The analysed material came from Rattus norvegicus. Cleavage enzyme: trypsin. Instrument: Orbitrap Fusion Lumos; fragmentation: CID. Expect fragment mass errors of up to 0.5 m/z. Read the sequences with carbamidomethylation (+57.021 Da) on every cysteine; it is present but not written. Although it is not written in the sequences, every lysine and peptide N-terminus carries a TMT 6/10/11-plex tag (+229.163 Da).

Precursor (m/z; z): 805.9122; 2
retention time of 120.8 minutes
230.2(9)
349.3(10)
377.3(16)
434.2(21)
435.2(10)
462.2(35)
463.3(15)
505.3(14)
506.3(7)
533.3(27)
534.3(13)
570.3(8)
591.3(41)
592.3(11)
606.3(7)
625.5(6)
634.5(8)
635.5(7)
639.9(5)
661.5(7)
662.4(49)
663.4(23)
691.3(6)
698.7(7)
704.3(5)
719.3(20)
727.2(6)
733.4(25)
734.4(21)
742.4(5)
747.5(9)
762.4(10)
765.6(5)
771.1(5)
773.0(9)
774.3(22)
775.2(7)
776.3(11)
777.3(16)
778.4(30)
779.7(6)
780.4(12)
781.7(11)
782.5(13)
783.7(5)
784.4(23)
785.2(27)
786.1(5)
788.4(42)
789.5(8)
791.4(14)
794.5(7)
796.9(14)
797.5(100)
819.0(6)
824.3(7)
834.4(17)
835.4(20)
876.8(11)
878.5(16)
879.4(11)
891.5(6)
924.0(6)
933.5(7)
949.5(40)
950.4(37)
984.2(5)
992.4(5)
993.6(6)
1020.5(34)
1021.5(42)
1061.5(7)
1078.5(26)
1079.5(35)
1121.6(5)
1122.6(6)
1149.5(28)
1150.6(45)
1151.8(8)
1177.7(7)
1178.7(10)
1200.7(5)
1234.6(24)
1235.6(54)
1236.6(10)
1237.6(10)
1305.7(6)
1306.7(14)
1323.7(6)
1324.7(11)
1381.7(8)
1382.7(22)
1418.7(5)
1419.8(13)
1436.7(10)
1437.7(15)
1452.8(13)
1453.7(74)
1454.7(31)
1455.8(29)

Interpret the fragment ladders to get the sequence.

The precursor's neutral mass is 1609.810 Da, given m/z 805.9122 and charge 2+.

y ions in order from the C-terminus, measured from water plus a proton (19.018):
y ion 462.2: +443.2 = a gap, left open
y ion 591.3: +129.1 = E
y ion 777.3: +186.0 = a gap, perhaps W, or A + D, or E + G, or S + V
y ion 878.5: +101.2 = T
y ion 949.5: +71.0 = A
y ion 1078.5: +129.0 = E
y ion 1177.7: +99.2 = V
y ion 1234.6: +56.9 = G
The whole peptide (MH+) lies 376.2 above the last y ion, matching F with the terminal +229.16

The b-ion series, read from the N-terminus, with a start of 1.007 (one proton):
b1 377.3: +376.3 = F with the terminal +229.16
b2 434.2: +56.9 = G
b3 533.3: +99.1 = V
b4 662.4: +129.1 = E
b5 733.4: +71.0 = A
b6 834.4: +101.0 = T
b7 891.5: +57.1 = G
b8 1020.5: +129.0 = E
b9 1149.5: +129.0 = E
b11 1323.7: +174.2 = perhaps S + S
b12 1436.7: +113.0 = L/I
Gap from the last b ion to MH+ - H2O: 156.1 = R

Together the steps give FGVEATGEE[gap 174.2]LR, with each open stretch written as its mass. Mass does not tell L from I, so L stands for either.

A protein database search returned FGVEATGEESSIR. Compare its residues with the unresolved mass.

174.2 = SS (calculated 174.064)
Peptide mass: 1609.815 Da (calculated).

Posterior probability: 0.99
Peak assignments:
662.4,b4
591.3,y5
949.5,y9
462.2,y4
1020.5,b8
1149.5,b9
533.3,b3
1078.5,y10
733.4,b5
1234.6,y12
663.4,b4 isotope
434.2,b2
834.4,b6
777.3,y7
878.5,y8
377.3,b1
463.3,y4 isotope
796.9,parent-H2O 2+
505.3,a3
534.3,b3 isotope
592.3,y5 isotope
879.4,y8 isotope
349.3,a1
1436.7,b12
1061.5,y10-NH3
1177.7,y11
1323.7,b11
1305.7,b11-H2O
891.5,b7
1121.6,a9
1418.7,b12-H2O